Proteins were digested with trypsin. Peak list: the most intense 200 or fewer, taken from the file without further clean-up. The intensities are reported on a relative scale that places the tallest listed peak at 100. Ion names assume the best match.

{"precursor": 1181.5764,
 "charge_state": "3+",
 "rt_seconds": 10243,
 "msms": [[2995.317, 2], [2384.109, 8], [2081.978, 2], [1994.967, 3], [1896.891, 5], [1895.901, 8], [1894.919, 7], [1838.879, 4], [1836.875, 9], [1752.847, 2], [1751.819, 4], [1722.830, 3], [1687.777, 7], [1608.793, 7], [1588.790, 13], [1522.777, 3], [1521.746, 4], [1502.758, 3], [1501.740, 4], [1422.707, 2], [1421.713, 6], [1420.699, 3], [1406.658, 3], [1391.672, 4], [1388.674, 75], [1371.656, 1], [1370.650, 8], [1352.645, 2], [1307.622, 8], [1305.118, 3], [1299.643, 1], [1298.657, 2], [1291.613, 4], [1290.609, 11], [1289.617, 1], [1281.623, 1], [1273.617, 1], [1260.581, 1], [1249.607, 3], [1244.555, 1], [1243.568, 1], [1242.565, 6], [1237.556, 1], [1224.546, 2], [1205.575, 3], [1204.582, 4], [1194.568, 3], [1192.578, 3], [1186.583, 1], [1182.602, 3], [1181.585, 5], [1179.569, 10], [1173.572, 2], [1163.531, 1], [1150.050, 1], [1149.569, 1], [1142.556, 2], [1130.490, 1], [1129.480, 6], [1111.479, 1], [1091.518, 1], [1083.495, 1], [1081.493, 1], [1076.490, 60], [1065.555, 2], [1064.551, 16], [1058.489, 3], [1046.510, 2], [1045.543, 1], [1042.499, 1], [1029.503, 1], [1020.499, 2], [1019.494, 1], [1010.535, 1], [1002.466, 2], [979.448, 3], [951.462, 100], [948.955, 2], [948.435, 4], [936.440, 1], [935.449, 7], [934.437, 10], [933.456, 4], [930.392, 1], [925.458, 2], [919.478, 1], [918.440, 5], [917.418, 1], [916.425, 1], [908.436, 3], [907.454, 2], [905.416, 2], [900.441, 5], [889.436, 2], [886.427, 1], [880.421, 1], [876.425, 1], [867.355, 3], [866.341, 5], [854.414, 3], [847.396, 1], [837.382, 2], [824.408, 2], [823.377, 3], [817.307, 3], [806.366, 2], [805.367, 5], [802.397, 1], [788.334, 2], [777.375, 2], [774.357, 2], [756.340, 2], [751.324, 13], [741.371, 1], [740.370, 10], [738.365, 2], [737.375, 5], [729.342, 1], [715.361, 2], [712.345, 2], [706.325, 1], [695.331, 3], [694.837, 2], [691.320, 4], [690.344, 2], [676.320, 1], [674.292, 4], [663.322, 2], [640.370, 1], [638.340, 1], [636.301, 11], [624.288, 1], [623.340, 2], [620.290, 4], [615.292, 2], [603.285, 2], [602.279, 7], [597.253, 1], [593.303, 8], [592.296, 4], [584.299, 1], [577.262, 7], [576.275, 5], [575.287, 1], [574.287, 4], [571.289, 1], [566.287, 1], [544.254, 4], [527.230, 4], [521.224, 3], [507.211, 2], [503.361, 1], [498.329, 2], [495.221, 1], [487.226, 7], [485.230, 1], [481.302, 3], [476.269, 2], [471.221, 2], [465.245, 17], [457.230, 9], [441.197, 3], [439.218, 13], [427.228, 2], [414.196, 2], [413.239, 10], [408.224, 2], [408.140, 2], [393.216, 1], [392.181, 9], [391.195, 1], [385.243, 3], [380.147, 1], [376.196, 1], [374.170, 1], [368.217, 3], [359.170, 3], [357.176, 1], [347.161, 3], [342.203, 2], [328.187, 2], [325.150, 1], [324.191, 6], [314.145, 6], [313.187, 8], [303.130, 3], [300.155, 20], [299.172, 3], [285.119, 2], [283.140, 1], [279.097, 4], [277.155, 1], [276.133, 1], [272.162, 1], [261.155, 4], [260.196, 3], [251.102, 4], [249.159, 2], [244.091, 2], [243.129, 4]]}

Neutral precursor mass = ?
3541.707 Da, the result of (m/z minus 1.00728) times 3.

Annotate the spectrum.
y(2) (260.20) | y(4) (476.27) | y(5) (636.30) | y(6) (751.32) | y(7) (866.34) | y(8) (979.45) | y(9) (1076.49) | y(10) (1204.58) | y(12) (1388.67) | y(12)++ (694.84) | y(13) (1501.74) | y(14) (1588.79) | y(15) (1751.82) | y(15)++ (876.43) | y(16) (1838.88) | y(17)++ (948.44) | y(18) (1994.97) | y(19) (2081.98) | y(22) (2384.11) | y(22)++ (1192.58) | b(3) (342.20) | b(4) (457.23) | b(5) (620.29) | b(8) (918.44) | b(9) (1046.51) | y(9)-H2O (1058.49) | y(10)-H2O (1186.58) | y(11)-H2O (1273.62) | y(12)-H2O (1370.65) | y(20)-NH3++ (1083.50) | b(3)-H2O (324.19) | b(4)-H2O (439.22) | b(5)-H2O (602.28) | b(6)-H2O (715.36) | b(8)-H2O (900.44) | b(9)-NH3 (1029.50) | b(10)-NH3 (1142.56) | a(5) (592.30) | int. SNT-H2O (285.12) | int. LNA (299.17) | int. SNT (303.13) | int. AQL (313.19) | int. NAQ (314.15) | int. VLD (328.19) | int. YLN (391.20) | int. LDY (392.18) | int. LNAQ (427.23) | int. PLDD (441.20) | b(5)-H2O iso1 (603.29) | y(10) iso1 (1205.58) | y(12)-H2O iso1 (1371.66)

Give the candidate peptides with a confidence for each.
EVLDYLNAQLSNTSVGSYSLPSKPLDDC(+57.02)SELK, almost certain, 99%
Probable co-eluting peptide: LGELLNNSTLQDIPNFQGFNK [z=2] - y(2) (261.16) | b(3) (300.16) | y(3) (408.22) | b(4) (413.24) | y(4) (465.25) | y(5) (593.30) | y(6) (740.37) | y(7) (854.41) | y(8) (951.46) | y(9) (1064.55) | y(10) (1179.57) | b(12) (1298.66) | y(14) (1608.79) | y(15) (1722.83) | y(16) (1836.88)